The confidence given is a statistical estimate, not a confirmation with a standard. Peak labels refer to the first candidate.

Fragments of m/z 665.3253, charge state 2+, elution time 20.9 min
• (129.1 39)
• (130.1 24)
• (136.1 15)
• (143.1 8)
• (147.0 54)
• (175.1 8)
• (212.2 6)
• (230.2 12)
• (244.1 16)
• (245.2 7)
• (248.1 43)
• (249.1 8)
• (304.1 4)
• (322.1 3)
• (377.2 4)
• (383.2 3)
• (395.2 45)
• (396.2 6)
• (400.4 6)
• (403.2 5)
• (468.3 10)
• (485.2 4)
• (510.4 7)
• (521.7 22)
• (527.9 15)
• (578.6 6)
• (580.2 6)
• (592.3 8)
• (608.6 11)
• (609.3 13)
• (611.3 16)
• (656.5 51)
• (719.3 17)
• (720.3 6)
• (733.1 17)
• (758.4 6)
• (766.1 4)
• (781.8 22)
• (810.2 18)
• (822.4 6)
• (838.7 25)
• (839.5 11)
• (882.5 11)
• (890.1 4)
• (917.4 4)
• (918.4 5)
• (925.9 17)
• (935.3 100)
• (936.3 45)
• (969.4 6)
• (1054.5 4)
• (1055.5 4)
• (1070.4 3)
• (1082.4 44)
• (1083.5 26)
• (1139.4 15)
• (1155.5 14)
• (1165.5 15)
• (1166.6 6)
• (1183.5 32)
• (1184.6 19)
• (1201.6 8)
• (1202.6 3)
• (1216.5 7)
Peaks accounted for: 129.1 y1-H2O, 136.1 imm(Y), 143.1 a2, 147.0 y1, 248.1 y2, 377.2 y3-H2O, 395.2 y3, 396.2 y3 M+1, 468.3 b8++, 580.2 y9++, 592.3 b10++, 608.6 y10++, 611.3 y5, 656.5 p-H2O++, 719.3 b6, 720.3 b6 M+1, 882.5 y7, 917.4 b8-H2O, 918.4 b8-NH3, 935.3 b8, 936.3 b8 M+1, 1054.5 a9, 1082.4 b9, 1083.5 b9 M+1, 1155.5 a10, 1165.5 b10-H2O, 1166.6 b10-H2O M+1, 1183.5 b10, 1184.6 b10 M+1, 1216.5 y10
Match: LGYNRDTDFTK (confidence 99%)
Mods: none | Chemical formula: C58H88N16O20 | Theoretical neutral mass: 1328.6361 Da | Error: -0.0 ppm | Share of listed intensity explained: 67% | Bond coverage: 7 of 10 | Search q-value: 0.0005 | Protein: EH domain-binding protein 1 (Ehbp1, Q69ZW3) | Position in protein: 769-779 | Organism: Mus musculus | Measured neutral mass: 1328.636 Da

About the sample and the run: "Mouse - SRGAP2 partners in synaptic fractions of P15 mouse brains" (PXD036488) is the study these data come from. Sample origin: Mus musculus. Recorded for this sample: strain: Swiss; material: brain synaptic membrane fraction; time: postnatal day 15; extract: co-immunoprecipitation, on-bead tryptic digest. Protease for the digest: trypsin. Spectra from Orbitrap Fusion, fragmentation method HCD. The fragment scans are low resolution (about ±0.5 m/z).